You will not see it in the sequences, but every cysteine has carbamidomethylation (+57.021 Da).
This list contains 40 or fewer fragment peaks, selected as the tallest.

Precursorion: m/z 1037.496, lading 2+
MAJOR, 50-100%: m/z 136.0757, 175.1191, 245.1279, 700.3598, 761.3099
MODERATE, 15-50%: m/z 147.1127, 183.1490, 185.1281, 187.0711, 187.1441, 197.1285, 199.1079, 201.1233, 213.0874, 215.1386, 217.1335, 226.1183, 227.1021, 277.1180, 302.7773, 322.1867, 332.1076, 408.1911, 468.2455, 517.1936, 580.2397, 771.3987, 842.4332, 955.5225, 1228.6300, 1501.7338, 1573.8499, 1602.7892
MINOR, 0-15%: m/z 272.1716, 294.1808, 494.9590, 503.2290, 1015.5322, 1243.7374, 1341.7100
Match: GADDITCICLLAAPEGIER - 99%
Calculated mass: 2072.9871 Da
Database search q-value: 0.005
Observed mass: 2072.977 Da
Residues whose order the peaks leave open: G1-I5, C9-L10, P14-E18
Peak identities: 175.1191 -> y1, 700.3598 -> y6, 771.3987 -> y7, 842.4332 -> y8, 955.5225 -> y9, 1228.6300 -> y11, 1341.7100 -> y12, 1501.7338 -> y13, 1602.7892 -> y14

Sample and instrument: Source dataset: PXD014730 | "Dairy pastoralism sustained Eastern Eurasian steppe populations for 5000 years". Ancient dental calculus from individuals at archaeological sites in the Eastern Eurasian steppe was analysed by shotgun proteomics to detect dietary milk proteins. The aim was to date the onset of ruminant and horse dairying across about 5000 years. Conditions of this sample: organism: Homo sapiens (ancient); material: dental calculus; extract: demineralized, SP3 protein extraction. Peptides were produced with trypsin as the protease. Instrument | Q Exactive.